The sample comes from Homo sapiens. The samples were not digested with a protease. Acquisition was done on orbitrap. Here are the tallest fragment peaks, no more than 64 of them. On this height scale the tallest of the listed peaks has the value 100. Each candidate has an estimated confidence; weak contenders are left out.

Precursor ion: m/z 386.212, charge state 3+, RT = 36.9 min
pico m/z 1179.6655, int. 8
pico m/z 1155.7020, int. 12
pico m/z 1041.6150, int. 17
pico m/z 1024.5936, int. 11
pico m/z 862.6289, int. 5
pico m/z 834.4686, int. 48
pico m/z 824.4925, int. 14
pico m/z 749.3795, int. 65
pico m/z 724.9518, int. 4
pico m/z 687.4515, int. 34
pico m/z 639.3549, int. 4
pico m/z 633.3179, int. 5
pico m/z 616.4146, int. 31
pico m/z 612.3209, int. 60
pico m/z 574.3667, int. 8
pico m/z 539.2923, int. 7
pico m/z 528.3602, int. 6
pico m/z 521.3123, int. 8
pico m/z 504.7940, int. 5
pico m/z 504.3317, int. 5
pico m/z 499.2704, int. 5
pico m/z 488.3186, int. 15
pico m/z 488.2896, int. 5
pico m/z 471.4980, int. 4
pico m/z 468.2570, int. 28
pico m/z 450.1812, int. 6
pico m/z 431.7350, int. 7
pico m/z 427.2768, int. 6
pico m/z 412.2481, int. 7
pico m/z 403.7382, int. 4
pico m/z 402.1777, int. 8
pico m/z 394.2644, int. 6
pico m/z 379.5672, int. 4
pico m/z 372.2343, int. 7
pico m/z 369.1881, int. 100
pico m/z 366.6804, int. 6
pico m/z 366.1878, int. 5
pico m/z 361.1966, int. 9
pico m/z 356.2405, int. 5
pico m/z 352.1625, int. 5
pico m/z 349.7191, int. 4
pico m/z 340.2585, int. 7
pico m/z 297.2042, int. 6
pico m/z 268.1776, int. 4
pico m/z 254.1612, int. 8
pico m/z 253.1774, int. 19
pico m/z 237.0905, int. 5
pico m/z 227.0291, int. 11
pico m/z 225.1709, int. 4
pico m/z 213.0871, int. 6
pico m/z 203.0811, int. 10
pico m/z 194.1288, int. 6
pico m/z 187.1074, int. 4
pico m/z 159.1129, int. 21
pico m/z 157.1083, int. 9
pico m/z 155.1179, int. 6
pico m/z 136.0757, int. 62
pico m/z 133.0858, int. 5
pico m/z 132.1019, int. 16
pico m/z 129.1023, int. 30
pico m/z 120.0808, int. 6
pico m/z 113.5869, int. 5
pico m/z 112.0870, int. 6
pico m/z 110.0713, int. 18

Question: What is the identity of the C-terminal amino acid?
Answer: Leucine or isoleucine, L/I.

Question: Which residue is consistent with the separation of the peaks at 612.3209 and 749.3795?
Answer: The residue matching the gap of 137.0586 is histidine (H), residue mass 137.0589.

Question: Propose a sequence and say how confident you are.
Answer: RPSRDHLYL
Reliability: 99%

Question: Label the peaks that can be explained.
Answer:
110.0713 immonium H
112.0870 immonium R-NH3
132.1019 y1
136.0757 immonium Y
254.1612 b2
366.1878 b6-H2O^2+
366.6804 b6-NH3^2+
431.7350 b7^2+
612.3209 b5
749.3795 b6
Likely also present: RPDVAKRLSL/3 at m/z 385.57, with b3 369.1881, b4 468.2570, y4 488.3186, b5 539.2923, y5 616.4146, y6 687.4515